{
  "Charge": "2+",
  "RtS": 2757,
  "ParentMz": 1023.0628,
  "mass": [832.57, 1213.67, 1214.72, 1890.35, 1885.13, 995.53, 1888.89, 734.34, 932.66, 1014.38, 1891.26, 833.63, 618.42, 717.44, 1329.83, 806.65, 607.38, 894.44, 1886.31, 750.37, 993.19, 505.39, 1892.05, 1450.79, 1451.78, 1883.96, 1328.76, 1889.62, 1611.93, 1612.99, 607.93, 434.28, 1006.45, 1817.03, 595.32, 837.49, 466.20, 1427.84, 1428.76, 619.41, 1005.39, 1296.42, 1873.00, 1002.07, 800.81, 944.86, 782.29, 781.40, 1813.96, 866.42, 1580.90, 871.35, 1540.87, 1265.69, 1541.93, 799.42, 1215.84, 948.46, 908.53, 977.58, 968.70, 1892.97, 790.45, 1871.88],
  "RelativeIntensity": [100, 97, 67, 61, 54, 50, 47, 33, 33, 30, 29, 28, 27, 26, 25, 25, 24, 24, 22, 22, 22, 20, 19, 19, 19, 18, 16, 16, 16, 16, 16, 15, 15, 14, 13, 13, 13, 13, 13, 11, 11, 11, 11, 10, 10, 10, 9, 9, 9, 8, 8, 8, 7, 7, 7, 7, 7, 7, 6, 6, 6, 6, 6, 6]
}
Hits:
#1 [+304.2071]-EALVDK[+304.2071]GEEFSGR, probability 99%
Elemental formula: C77[13C]14H147N19[15N]4O29
Bond coverage: 9 of 12
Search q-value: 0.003
From protein: Cytochrome P450 2F2 (Cyp2f2, P33267)
Location: 86-98
Organism: Mus musculus
Residues whose order the peaks leave open: G7-E8, F10-S11, G12-R13
Peaks accounted for: 466.20 = y4 | 595.32 = y5 | 781.40 = y7 | 1213.67 = y8 | 607.38 = y8++ | 1328.76 = y9 | 1427.84 = y10 | 1540.87 = y11 | 1611.93 = y12 | 806.65 = y12++ | 434.28 = b1 | 505.39 = b2 | 618.42 = b3 | 717.44 = b4 | 832.57 = b5 | 1450.79 = b8 | 790.45 = b9++ | 1813.96 = b11 | 1014.38 = p-H2O++ | 619.41 = b3 13C | 833.63 = b5 13C | 1214.72 = y8 13C | 1428.76 = y10 13C | 1451.78 = b8 13C | 1541.93 = y11 13C | 1612.99 = y12 13C

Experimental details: The sample was taken from Mus musculus. Sample conditions: material: dermis. Proteolysis was carried out with trypsin. Fragmentation was carried out by CID, with Orbitrap Fusion Lumos as the instrument. Expect fragment mass errors of up to 0.5 m/z.